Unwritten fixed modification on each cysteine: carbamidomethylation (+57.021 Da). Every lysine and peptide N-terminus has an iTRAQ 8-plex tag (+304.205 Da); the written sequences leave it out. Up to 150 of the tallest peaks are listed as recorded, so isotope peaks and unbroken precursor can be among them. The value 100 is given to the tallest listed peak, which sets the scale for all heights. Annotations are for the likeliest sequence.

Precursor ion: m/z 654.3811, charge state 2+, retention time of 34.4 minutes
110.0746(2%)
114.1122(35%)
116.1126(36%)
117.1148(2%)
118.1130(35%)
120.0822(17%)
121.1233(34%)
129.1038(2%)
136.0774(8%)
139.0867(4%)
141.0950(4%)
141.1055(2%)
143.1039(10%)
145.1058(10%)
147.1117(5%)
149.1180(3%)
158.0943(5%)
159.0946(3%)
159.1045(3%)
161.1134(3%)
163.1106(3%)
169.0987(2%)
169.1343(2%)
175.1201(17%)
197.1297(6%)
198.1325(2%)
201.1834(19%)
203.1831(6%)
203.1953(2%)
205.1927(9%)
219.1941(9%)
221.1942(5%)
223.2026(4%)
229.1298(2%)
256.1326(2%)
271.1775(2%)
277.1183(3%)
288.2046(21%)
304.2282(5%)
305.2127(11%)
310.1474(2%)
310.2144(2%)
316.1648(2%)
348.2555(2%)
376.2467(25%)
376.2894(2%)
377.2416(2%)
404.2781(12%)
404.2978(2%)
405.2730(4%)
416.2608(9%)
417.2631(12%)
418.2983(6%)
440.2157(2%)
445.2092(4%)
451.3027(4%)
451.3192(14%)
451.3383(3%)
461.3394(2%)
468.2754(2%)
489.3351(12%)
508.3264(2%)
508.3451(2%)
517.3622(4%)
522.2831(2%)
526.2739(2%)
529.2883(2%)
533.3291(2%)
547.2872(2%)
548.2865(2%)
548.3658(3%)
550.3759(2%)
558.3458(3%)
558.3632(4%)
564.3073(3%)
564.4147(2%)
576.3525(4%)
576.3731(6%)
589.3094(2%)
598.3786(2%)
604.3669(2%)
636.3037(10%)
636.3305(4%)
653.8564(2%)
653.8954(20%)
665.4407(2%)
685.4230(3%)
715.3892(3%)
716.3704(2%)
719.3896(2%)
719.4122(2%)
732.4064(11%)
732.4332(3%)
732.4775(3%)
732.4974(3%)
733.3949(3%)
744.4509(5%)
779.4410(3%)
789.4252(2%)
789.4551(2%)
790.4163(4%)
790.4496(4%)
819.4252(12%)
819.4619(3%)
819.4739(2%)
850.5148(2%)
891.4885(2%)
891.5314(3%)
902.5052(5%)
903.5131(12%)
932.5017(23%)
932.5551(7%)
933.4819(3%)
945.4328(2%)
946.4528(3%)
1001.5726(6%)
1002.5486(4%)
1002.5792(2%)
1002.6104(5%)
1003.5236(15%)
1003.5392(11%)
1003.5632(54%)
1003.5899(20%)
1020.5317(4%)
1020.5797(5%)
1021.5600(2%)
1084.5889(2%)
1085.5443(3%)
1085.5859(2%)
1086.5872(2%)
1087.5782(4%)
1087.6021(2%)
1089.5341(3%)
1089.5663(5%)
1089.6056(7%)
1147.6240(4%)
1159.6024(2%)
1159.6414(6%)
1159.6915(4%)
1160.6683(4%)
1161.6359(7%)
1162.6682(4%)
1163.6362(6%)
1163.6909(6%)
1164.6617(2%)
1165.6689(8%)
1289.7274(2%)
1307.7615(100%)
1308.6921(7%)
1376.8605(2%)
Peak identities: y1 +R at 175.1201, y2 +L at 288.2046, y4 +FE at 564.3073, y6 +PA at 732.4064, y7 +S at 819.4252, y8 +L at 932.5017, b1 +A at 376.2467, b2 +L at 489.3351, b3 +S at 576.3731, b5 +PA at 744.4509, b6 +F at 891.5314, b7 +E at 1020.5797, y1-NH3 at 158.0943, y2-NH3 at 271.1775, y4-NH3 at 547.2872, y6-NH3 at 715.3892, b3-H2O at 558.3632, b7-H2O at 1002.5486, a1 at 348.2555, a2 at 461.3394, a3 at 548.3658, p at 1307.7615, PAF internal at 316.1648, PAFE internal at 445.2092, tag ion at 305.2127, reporter ion at 114.1122, reporter ion at 116.1126, reporter ion at 117.1148, reporter ion at 118.1130
Peptide candidates:
1. ALSPAFELR (0.99)
Modified residues: only the fixed ones; Molecular formula: C53[13C]7H98N15[15N]O16; Monoisotopic mass: 1306.7552 Da; Precursor mass error: -5.8 ppm; Matched intensity: 39%; Bond coverage: 7 of 8; Protein match: Nicastrin (NCSTN, A0ABI7WVA1); Protein positions: 630-638; Species: Felis catus; Observed mass: 1306.748 Da; Residues the ladder does not order: P4-A5

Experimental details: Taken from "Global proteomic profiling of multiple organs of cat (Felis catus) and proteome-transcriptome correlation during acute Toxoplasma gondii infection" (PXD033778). The material is from Felis catus. The sample: time: 7 days post-infection. Digestion: trypsin. Instrument = TripleTOF 5600.